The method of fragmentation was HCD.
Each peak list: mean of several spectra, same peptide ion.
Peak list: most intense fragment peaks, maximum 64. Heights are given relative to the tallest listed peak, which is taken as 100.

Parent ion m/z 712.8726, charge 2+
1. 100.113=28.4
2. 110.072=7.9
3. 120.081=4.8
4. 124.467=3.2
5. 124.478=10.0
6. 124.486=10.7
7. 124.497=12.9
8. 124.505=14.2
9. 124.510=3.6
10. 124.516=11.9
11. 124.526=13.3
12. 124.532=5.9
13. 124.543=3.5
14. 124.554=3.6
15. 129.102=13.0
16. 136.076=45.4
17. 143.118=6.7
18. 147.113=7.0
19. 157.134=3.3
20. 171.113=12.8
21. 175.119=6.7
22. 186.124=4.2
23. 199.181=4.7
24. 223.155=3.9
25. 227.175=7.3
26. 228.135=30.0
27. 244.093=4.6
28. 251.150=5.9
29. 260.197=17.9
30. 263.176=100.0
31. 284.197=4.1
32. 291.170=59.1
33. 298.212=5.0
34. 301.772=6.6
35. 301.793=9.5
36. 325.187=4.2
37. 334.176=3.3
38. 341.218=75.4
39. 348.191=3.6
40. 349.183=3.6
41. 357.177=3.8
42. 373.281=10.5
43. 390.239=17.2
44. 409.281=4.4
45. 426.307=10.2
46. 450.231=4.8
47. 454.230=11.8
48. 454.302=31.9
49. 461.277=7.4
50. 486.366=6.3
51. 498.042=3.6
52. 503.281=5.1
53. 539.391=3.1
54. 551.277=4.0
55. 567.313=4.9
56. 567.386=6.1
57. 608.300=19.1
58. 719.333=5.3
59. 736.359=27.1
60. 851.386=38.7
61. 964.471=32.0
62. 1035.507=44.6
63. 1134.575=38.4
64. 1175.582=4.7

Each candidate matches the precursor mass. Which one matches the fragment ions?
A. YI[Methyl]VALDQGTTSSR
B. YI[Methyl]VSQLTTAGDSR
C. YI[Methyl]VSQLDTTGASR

Answer: A
Match counts for b and y ions: 13 for A, 5 for B and 5 for C.

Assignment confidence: 99%
Ions assigned: imm(Y) at 136.076; int VA-CO at 143.118; int VA at 171.113; y1 at 175.119; int I[Methyl]V-CO at 199.181; int I[Methyl]V at 227.175; int DQ at 244.093; a2 at 263.176; int VAL at 284.197; b2 at 291.170; int I[Methyl]VA at 298.212; y3 at 349.183; int LDQ at 357.177; b3 at 390.239; y4 at 450.231; b4 at 461.277; y5 at 551.277; y6 at 608.300; y7-NH3 at 719.333; y7 at 736.359; y8 at 851.386; y9 at 964.471; y10 at 1035.507; y11 at 1134.575